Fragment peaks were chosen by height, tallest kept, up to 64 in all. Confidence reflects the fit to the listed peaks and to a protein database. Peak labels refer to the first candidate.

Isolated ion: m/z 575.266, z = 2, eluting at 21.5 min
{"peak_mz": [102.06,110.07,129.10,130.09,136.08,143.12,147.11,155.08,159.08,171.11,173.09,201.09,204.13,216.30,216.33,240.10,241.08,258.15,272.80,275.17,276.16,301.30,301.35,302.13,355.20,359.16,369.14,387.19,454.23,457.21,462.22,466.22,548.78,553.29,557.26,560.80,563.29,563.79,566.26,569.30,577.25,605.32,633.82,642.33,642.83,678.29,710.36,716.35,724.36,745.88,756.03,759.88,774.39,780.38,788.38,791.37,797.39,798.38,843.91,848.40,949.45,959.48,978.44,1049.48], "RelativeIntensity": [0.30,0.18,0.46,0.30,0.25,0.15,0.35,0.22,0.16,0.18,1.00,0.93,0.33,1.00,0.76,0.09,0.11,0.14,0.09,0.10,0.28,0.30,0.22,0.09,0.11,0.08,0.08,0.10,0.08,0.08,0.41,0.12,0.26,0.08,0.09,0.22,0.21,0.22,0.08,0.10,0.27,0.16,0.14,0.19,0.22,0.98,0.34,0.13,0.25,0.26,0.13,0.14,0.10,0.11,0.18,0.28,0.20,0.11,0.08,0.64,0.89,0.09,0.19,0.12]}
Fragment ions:
y1: 147.11
y2: 276.16
y4: 462.22
y5: 577.25
y6: 678.29
y7: 791.37
y8: 848.40
y9: 949.45
b2: 201.09
b3: 302.13
b4: 359.16
y1-H2O: 129.10
y1-NH3: 130.09
y2-H2O: 258.15
y3-H2O: 387.19
y9-H2O^2+: 466.22
b5-H2O: 454.23
a2: 173.09
precursor-H2O^2+: 566.26
GL-CO internal: 143.12
TG internal: 159.08
GL internal: 171.11
immonium E: 102.06
First choice: AETGLTDGEEK
How sure: very high, 99%
Could also be: n/a
Modifications: none | Elemental formula: C46H76N12O22 | Calculated mass: 1148.5197 Da | Intensity explained: 50% | Source protein: Synaptotagmin-1 (Syt1, P46096) | Position in protein: 123-133 | Neutral mass: 1148.517 Da | Stretches of unproven order: A1-E2, G8-E9

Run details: The sample was sourced from Mus musculus. Recorded for this sample: strain: C57BL/10J; extract: SDS lysate, MED FASP LysC and trypsin digest. enzyme=trypsin. Instrument = Q Exactive HF; fragmentation = HCD.